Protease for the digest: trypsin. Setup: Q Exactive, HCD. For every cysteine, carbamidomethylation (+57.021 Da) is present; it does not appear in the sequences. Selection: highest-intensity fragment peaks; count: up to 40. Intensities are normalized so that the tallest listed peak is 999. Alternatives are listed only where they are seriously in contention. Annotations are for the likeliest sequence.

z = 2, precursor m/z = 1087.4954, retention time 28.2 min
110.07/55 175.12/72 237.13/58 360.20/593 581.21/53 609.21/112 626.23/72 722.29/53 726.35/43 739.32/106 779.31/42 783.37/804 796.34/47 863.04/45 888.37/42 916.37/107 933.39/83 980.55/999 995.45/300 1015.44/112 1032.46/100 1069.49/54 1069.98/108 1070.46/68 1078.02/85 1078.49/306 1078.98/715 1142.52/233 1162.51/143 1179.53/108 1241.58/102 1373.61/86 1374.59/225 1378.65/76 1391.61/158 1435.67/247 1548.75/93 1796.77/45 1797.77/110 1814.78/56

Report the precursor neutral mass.
Computed: 2172.976 Da. Method: (m/z − 1.00728) × 2.

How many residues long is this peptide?
It contains 20 residues.

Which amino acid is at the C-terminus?
R = arginine.

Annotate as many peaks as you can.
{"175.12": "y1", "360.20": "y3", "726.35": "y7", "783.37": "y8", "995.45": "y10", "1142.52": "y11", "1241.58": "y12", "1378.65": "y13", "1435.67": "y14", "1548.75": "y15", "626.23": "b5", "739.32": "b6", "796.34": "b7", "933.39": "b8", "1032.46": "b9", "1179.53": "b10", "1391.61": "b12", "1814.78": "b17", "609.21": "b5-NH3", "722.29": "b6-NH3", "779.31": "b7-NH3", "916.37": "b8-NH3", "1015.44": "b9-NH3", "1162.51": "b10-NH3", "1373.61": "b12-H2O", "1374.59": "b12-NH3", "1796.77": "b17-H2O", "1797.77": "b17-NH3", "1078.49": "precursor-H2O++", "1078.98": "precursor-NH3++", "237.13": "int. HV", "110.07": "immonium H"}

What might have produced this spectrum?
1. QCEAHLGHVFPDGPGPN[Deamidated]GQR, probability 0.99

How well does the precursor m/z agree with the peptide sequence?
m/z (calc) = 1087.4952; error = +0.1 ppm.

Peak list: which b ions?
b5, b6, b7, b8, b9, b10, b12 and b17.

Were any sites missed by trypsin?
Missed sites: 0.